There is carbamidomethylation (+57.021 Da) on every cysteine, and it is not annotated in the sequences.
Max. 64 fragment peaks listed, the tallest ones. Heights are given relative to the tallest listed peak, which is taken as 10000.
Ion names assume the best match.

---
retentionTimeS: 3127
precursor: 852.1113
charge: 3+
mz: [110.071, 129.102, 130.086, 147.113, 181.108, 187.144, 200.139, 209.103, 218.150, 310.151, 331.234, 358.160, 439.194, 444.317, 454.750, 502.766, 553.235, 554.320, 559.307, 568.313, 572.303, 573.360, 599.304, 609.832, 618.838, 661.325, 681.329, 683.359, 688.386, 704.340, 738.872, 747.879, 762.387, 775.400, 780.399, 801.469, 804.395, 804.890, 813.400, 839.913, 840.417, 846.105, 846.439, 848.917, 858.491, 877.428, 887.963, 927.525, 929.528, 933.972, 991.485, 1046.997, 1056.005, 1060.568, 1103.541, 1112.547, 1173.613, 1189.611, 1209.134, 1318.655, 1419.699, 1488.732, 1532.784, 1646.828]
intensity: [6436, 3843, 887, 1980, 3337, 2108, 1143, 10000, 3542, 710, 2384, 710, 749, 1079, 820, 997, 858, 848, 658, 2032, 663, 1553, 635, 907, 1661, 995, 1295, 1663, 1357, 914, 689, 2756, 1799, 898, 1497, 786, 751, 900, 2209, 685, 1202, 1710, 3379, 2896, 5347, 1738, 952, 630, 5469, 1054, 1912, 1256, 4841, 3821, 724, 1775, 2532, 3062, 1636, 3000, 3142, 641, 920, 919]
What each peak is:
* 147.11 = y1
* 218.15 = y2
* 331.23 = y3
* 444.32 = y4
* 573.36 = y5
* 688.39 = y6
* 801.47 = y7
* 858.49 = y8
* 929.53 = y9
* 1060.57 = y10
* 1189.61 = y11
* 1318.66 = y12
* 1419.70 = y13
* 1532.78 = y14
* 1646.83 = y15
* 887.96 = y16++
* 1173.61 = y21++
* 1209.13 = y22++
* 209.10 = b2
* 310.15 = b3
* 439.19 = b4
* 553.24 = b5
* 681.33 = b6
* 780.40 = b7
* 454.75 = b8++
* 568.31 = b10++
* 618.84 = b11++
* 683.36 = b12++
* 747.88 = b13++
* 813.40 = b14++
* 848.92 = b15++
* 877.43 = b16++
* 933.97 = b17++
* 991.49 = b18++
* 1056.01 = b19++
* 1112.55 = b20++
* 129.10 = y1-H2O
* 130.09 = y1-NH3
* 200.14 = y2-H2O
* 762.39 = b7-H2O
* 502.77 = b9-H2O++
* 559.31 = b10-H2O++
* 609.83 = b11-H2O++
* 738.87 = b13-H2O++
* 804.40 = b14-H2O++
* 804.89 = b14-NH3++
* 839.91 = b15-H2O++
* 1047.00 = b19-H2O++
* 1103.54 = b20-H2O++
* 181.11 = a2
* 846.11 = precursor-H2O+++
* 846.44 = precursor-NH3+++
* 358.16 = internal LDE
* 110.07 = H immonium
* 840.42 = b15-H2O++ isotope
Best hit: HATENKVKNLTEEMAGLDEIIAK
Match confidence: very high
Lower-ranked matches: none
Elemental formula: C109H184N30O38S | Intensity explained: 93% | Precursor neutral mass: 2553.312 Da | Order not fixed by the main ion series: none

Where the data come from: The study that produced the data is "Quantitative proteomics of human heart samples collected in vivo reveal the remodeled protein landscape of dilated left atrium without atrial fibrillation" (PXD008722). Biological source: Homo sapiens. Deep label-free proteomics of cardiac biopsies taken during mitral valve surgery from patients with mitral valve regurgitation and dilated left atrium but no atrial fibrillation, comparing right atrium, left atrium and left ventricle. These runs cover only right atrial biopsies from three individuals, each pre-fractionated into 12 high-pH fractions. Experimental condition: material: right atrium biopsy; clinical group: mitral valve regurgitation; fraction: 2. Digestion: trypsin. Spectra from Q Exactive, fragmentation method HCD.